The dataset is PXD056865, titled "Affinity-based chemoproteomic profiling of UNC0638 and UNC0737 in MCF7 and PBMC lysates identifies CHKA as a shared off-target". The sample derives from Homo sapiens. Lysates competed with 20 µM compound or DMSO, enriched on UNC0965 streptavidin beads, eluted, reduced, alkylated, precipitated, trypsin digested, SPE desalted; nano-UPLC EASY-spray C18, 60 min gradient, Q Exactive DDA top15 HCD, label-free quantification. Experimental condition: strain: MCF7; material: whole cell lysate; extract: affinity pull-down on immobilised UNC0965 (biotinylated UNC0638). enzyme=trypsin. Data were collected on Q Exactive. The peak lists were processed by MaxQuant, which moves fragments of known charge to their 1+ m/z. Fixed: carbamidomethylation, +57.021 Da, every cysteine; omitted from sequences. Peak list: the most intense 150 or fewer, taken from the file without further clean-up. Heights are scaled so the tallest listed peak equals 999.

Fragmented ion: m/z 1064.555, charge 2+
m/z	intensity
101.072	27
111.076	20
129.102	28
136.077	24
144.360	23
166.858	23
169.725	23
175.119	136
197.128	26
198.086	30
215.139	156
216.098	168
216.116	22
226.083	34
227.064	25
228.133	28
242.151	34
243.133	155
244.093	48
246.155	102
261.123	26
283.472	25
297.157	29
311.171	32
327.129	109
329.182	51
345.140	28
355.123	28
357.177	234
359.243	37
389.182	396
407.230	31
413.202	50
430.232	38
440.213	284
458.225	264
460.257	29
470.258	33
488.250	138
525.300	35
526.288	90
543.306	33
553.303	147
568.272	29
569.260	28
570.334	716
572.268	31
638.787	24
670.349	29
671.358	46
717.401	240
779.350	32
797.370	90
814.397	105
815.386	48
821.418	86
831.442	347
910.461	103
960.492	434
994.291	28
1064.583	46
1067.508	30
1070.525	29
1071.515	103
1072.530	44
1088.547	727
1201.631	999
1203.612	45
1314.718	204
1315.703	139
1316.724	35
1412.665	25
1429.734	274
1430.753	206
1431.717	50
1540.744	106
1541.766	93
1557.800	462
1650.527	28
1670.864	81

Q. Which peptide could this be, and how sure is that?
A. LENTLQDIIQENFPNLAR - 99%

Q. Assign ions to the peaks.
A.
- 1201.631: y10
- 1088.547: y9
- 570.334: y5
- 1557.800: y13
- 960.492: y8
- 831.442: y7
- 440.213: b4-H2O
- 1429.734: y12
- 458.225: b4
- 717.401: y6
- 357.177: b3
- 1314.718: y11
- 216.098: int. NT
- 215.139: a2
- 243.133: b2
- 553.303: b5-H2O
- 175.119: y1
- 327.129: int. ENT-H2O
- 1540.744: b13-H2O
- 814.397: b7
- 910.461: b8-NH3
- 1071.515: y9-NH3
- 246.155: y2
- 1541.766: b13-NH3
- 797.370: b7-NH3
- 1670.864: y14
- 329.182: a3
- 244.093: int. EN
- 430.232: a4
- 359.243: y3
- 242.151: int. LQ
- 226.083: int. EN-H2O
- 470.258: int. LQDI
- 198.086: int. NT-H2O
- 1070.525: y9-H2O
- 228.133: int. NL
- 345.140: int. ENT
- 101.072: imm(Q)

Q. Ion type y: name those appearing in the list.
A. y1, y2, y3, y5, y6, y7, y8, y9, y10, y11, y12, y13 and y14.

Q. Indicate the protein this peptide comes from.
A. LINE-1 retrotransposable element ORF1 protein (L1RE1, Q9UN81), residues 174 to 191.